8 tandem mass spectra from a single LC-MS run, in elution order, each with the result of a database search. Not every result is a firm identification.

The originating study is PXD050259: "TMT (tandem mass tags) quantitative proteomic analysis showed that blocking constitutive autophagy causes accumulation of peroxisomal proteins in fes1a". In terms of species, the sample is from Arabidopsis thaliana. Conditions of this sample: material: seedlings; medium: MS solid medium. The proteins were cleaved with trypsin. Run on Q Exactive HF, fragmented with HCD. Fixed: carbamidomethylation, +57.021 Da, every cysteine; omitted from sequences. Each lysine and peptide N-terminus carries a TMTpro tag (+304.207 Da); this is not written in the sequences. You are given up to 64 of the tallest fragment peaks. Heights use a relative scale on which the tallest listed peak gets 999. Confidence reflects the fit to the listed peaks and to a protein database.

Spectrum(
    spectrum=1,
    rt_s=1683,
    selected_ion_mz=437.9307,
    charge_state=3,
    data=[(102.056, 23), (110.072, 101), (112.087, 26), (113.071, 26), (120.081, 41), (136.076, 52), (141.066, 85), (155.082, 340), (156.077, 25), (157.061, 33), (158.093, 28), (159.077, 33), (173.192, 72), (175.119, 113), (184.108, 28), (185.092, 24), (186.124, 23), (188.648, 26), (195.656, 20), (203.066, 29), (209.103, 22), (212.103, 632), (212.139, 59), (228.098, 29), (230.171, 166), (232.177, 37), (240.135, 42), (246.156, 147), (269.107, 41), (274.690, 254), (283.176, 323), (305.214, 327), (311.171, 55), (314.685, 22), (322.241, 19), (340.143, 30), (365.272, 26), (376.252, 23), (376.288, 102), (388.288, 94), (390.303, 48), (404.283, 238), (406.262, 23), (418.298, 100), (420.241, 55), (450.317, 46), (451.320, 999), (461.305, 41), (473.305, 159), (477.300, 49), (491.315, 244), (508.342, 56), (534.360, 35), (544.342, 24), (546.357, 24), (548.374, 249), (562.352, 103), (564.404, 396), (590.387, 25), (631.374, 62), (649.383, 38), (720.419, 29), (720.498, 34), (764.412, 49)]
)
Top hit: VSASDPK, 0.85
Observed mass: 1310.770 Da
Assigned peaks: 274.690 is y2++; 305.214 is intact tag; 376.288 is a1; 404.283 is b1; 451.320 is y1; 473.305 is b2-H2O; 491.315 is b2; 534.360 is a3; 544.342 is b3-H2O; 548.374 is y2; 562.352 is b3; 631.374 is b4-H2O; 649.383 is b4; 764.412 is b5

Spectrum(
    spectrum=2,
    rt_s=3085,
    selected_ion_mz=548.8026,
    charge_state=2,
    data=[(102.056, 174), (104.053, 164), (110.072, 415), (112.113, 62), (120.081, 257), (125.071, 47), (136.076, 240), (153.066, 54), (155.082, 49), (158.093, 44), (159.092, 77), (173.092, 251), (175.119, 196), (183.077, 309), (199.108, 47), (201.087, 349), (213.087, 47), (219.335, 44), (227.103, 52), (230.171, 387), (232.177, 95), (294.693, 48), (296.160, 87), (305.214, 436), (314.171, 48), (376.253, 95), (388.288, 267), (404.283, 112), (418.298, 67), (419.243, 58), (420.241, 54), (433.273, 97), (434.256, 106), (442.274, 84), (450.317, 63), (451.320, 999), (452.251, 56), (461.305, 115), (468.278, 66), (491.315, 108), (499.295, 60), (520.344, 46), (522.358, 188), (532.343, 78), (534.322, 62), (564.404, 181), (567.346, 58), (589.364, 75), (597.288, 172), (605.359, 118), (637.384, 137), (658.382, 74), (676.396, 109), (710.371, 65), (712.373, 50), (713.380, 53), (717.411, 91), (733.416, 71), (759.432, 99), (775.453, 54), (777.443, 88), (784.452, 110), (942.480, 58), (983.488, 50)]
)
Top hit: AGVGSTMAV, 0.75
Observed mass: 1095.591 Da
Assigned peaks: 104.053 is immonium M; 305.214 is intact tag; 376.253 is b1; 433.273 is b2; 532.343 is b3; 589.364 is b4; 658.382 is b5-H2O; 676.396 is b5; 759.432 is b6-H2O; 777.443 is b6

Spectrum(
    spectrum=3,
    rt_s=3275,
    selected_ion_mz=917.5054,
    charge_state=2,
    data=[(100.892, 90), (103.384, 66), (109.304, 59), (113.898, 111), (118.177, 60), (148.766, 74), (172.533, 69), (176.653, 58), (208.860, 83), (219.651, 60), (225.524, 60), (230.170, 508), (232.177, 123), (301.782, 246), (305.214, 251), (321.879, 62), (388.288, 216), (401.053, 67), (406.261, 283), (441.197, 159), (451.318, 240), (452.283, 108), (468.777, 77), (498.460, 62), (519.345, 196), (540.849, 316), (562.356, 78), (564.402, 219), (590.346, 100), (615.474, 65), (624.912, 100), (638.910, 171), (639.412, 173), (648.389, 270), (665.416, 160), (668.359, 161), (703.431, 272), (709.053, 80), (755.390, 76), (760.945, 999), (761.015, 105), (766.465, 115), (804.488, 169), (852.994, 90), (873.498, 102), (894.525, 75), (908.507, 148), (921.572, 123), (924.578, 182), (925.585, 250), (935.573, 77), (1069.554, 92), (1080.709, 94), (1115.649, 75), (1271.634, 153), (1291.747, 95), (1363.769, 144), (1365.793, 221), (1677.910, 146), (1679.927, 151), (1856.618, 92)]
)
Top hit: unassigned
Observed mass: 1832.996 Da
A peptide near this m/z would explain some peaks: FTDSSVQSDIK, 2+, precursor 918.01. Ions: 451.318 is y1; 564.402 is y2; 668.359 is b3; 755.390 is b4; 766.465 is y4; 894.525 is y5; 1069.554 is b7

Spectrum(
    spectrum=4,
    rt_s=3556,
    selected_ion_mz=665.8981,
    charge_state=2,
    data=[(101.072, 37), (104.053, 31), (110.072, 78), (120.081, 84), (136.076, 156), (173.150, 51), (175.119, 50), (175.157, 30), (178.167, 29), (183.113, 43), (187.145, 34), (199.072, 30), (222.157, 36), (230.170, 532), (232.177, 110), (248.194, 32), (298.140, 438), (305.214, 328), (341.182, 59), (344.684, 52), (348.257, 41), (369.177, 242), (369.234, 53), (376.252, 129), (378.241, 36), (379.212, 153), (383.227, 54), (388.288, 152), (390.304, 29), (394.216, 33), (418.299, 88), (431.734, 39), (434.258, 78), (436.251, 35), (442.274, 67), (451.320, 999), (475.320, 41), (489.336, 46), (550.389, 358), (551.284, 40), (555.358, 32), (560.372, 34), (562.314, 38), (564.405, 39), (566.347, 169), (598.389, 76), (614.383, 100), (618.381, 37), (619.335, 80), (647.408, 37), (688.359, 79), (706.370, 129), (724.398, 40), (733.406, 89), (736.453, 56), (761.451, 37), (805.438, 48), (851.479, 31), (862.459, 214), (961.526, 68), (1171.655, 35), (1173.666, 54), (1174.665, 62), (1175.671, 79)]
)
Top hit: unknown
Observed mass: 1329.782 Da
A peptide near this m/z would explain some peaks: EGQSVGVIADGIDK, 3+, precursor 666.05. Ions: 451.320 is y1; 566.347 is y2; 619.335 is b3; 706.370 is b4; 736.453 is y4; 805.438 is b5; 851.479 is y5; 862.459 is b6; 961.526 is b7

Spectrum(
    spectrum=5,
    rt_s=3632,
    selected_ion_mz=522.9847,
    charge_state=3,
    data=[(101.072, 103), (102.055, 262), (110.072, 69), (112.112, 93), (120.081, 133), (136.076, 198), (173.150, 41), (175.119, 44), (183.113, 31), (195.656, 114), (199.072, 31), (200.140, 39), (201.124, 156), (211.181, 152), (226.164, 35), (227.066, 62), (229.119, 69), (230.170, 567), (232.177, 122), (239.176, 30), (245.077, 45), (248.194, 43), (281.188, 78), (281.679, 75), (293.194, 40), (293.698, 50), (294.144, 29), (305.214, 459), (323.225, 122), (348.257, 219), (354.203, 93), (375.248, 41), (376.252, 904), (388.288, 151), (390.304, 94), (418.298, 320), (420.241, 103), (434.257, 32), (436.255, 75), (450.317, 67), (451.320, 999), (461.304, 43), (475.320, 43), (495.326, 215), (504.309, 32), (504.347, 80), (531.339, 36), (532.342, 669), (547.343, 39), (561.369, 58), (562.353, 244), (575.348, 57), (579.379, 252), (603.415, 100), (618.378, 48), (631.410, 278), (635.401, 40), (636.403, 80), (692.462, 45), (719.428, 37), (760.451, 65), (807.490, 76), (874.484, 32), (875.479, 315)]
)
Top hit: INVEDLQK, 0.98
Observed mass: 1565.932 Da
Assigned peaks: 101.072 is immonium Q; 102.055 is immonium E; 226.164 is y1++; 281.679 is y2-NH3++; 305.214 is intact tag; 390.304 is a1; 418.298 is b1; 451.320 is y1; 504.347 is a2; 532.342 is b2; 561.369 is y2-H2O; 562.353 is y2-NH3; 579.379 is y2; 603.415 is a3; 631.410 is b3; 692.462 is y3; 760.451 is b4; 807.490 is y4; 875.479 is b5

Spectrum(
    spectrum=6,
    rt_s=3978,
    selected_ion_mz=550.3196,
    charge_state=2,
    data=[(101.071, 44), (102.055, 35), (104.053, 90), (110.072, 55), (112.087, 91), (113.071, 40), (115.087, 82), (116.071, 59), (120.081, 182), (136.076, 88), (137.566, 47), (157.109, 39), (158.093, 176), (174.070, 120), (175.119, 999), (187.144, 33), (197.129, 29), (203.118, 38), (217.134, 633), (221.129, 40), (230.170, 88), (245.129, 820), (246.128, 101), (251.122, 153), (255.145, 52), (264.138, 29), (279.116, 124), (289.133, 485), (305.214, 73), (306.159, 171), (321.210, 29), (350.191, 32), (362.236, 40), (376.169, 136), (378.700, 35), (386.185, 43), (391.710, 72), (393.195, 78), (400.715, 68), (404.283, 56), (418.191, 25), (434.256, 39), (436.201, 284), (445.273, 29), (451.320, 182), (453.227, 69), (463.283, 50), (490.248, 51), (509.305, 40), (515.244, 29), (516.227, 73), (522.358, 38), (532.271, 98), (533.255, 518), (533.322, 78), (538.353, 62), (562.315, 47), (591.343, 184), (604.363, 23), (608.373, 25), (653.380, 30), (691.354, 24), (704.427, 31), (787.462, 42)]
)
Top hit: no peptide assigned
Observed mass: 1098.625 Da

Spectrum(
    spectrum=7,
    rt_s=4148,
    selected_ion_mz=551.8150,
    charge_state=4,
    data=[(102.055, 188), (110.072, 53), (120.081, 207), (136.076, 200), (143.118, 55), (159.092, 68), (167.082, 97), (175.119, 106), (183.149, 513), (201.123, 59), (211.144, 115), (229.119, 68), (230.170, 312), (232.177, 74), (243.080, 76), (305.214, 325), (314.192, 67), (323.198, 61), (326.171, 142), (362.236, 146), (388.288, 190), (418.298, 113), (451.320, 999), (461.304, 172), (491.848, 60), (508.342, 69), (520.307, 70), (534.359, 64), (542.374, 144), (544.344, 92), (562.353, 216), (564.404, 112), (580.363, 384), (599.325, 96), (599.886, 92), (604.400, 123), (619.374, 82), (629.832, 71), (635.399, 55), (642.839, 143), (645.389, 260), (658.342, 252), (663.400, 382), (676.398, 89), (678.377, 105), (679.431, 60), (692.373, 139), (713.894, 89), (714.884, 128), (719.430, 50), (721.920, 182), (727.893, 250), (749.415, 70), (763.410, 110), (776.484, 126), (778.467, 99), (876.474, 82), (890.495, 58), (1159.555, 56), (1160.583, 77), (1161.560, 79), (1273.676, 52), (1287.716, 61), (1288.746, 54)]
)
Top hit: no confident match
Observed mass: 2203.231 Da

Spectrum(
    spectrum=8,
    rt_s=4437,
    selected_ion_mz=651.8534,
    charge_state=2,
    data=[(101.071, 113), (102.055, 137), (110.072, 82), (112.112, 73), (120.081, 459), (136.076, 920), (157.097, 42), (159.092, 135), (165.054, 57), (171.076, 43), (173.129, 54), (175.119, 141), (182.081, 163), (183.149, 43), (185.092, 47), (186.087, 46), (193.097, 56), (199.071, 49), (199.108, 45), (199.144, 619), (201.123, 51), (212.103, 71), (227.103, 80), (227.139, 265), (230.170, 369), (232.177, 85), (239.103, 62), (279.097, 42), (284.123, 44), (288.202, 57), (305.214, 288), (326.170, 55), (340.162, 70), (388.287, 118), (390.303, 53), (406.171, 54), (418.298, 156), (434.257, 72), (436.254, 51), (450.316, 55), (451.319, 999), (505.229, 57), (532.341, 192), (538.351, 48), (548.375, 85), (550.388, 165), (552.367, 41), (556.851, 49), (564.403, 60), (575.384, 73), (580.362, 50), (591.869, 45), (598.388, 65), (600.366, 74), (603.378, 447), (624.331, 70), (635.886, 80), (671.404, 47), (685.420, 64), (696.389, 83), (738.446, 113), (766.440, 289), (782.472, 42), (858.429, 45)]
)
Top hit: LNAYIQGGY, 0.75
Observed mass: 1301.692 Da
Assigned peaks: 101.071 is immonium Q; 136.076 is immonium Y; 182.081 is y1; 239.103 is y2; 305.214 is intact tag; 390.303 is a1; 406.171 is y4-H2O; 418.298 is b1; 532.341 is b2; 575.384 is a3; 603.378 is b3; 738.446 is a4; 766.440 is b4